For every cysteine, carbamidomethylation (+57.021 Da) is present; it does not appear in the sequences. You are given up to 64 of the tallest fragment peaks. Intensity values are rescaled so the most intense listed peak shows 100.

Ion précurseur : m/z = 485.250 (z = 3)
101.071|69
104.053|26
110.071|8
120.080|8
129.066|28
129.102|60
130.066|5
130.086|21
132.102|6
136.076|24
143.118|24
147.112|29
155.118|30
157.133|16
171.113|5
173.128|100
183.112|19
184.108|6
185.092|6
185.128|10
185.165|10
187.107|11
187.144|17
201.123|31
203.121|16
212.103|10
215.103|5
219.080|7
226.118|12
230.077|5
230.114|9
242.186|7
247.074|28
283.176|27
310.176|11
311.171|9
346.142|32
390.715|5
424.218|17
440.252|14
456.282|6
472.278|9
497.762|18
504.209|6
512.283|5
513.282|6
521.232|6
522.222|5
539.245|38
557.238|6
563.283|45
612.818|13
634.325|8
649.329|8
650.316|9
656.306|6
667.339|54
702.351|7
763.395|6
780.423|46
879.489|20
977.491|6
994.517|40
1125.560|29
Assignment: GATVMDVLKDNYK, probability 0.99
Molecular formula: C63H104N16O21S | Calculated monoisotopic mass: 1452.7283 Da | Bonds covered: 11 of 12 | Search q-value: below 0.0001 | Taxon: Streptococcus mutans | Neutral mass: 1452.728 Da
Fragment ions:
a2: 101.071
immonium M: 104.053
b2: 129.066
y1-H2O: 129.102
y1-NH3: 130.086
immonium Y: 136.076
y1: 147.112
TV-CO internal: 173.128
TV-H2O internal: 183.112
DV-CO internal: 187.107
TV internal: 201.123
b3-H2O: 212.103
DV internal: 215.103
MD-CO internal: 219.080
DN internal: 230.077
b3: 230.114
LK internal: 242.186
MD internal: 247.074
y2: 310.176
b4-H2O: 311.171
VMD internal: 346.142
y6^2+: 390.715
y3: 424.218
y7^2+: 440.252
DVLK internal: 456.282
y8^2+: 497.762
y4-H2O: 521.232
y4-NH3: 522.222
y4: 539.245
b6-H2O: 557.238
y9^2+: 563.283
y10^2+: 612.818
y5-H2O: 649.329
y5-NH3: 650.316
b7-H2O: 656.306
y5: 667.339
y6-NH3: 763.395
y6: 780.423
y7: 879.489
y8-NH3: 977.491
y8: 994.517
y9: 1125.560

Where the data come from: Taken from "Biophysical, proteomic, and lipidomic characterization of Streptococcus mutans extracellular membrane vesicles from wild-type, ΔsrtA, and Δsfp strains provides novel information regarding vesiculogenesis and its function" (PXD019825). Organism(s): Streptococcus mutans serotype C. The sample: material: cytoplasmic membrane; medium: Terleckyj defined medium; genotype: wild type. Proteins were cut into peptides with trypsin. Measured on Q Exactive HF.